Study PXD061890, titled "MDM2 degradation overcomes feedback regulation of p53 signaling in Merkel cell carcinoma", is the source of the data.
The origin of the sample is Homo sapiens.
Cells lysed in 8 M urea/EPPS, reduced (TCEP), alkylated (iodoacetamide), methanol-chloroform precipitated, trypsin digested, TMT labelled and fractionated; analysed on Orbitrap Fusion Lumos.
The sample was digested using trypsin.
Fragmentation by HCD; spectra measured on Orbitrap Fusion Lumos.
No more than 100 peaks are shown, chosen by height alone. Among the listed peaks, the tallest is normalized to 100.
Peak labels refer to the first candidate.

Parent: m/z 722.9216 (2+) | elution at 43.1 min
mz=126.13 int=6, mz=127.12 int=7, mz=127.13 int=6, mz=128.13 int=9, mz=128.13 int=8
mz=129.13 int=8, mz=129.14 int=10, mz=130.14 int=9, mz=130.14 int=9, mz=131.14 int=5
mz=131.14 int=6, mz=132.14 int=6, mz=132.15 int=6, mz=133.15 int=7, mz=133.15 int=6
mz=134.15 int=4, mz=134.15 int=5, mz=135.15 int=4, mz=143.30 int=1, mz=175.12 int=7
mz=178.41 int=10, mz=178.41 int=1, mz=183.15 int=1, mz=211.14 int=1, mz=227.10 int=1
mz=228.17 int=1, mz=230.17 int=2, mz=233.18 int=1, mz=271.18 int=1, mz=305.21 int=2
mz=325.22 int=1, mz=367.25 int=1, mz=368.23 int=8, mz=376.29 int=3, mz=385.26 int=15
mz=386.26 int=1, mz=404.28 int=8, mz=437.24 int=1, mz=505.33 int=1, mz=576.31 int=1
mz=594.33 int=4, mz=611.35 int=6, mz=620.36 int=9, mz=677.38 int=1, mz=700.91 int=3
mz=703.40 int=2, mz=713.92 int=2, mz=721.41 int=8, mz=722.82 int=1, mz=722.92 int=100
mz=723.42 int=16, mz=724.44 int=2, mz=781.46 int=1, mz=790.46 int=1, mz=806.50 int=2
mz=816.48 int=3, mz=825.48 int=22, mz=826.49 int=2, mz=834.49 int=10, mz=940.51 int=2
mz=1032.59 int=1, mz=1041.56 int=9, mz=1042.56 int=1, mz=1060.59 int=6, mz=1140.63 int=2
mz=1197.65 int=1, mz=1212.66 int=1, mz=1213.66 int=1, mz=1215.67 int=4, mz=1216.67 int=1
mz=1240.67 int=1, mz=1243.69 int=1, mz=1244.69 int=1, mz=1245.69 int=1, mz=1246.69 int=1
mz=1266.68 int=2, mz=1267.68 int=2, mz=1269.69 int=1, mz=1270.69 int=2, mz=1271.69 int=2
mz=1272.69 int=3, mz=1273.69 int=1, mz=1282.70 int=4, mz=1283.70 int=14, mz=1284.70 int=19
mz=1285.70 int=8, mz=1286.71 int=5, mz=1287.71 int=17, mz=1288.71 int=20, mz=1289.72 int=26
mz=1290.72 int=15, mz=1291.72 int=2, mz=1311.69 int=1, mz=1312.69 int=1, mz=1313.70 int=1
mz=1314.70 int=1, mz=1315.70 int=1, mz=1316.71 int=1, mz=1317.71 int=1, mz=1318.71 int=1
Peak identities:
175.12  y1
385.26  y3
611.35  y5
825.48  y7
940.51  y8
1041.56  y9
404.28  b1
505.33  b2
620.36  b3
834.49  b5
1060.59  b7
271.18  y2-17
367.25  y3-18
368.23  y3-17
594.33  y5-17
703.40  b4-18
816.48  b5-18
376.29  a1
806.50  a5
1032.59  a7
713.92  precursor-18(2+)
722.92  precursor(2+)
183.15  int(IP-28)
211.14  int(IP)
227.10  int(PE)
437.24  int(IPEP)
305.21  tag ion
126.13  reporter ion
127.12  reporter ion
127.13  reporter ion
128.13  reporter ion
128.13  reporter ion
129.13  reporter ion
129.14  reporter ion
130.14  reporter ion
130.14  reporter ion
131.14  reporter ion
131.14  reporter ion
132.14  reporter ion
132.15  reporter ion
133.15  reporter ion
133.15  reporter ion
134.15  reporter ion
134.15  reporter ion
135.15  reporter ion
386.26  y3 isotope
723.42  precursor(2+) isotope
826.49  y7 isotope
1042.56  y9 isotope
Match: (tmtpro)-VTDTIPEPLR
Estimated probability: 99%
Modified residues: a TMTpro tag on the N-terminus
Chemical formula: C58[13C]7H110N14[15N]2O20
Calculated monoisotopic mass: 1443.8258 Da
Precursor mass error: +2.0 ppm
Backbone bonds with an ion: 6 of 9
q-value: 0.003
Protein match: Lon protease homolog, mitochondrial (LONP1, P36776)
Location: 641-650
Measured neutral mass: 1443.829 Da
Order not shown by the fragments: T4-I5, P6-E7, P8-L9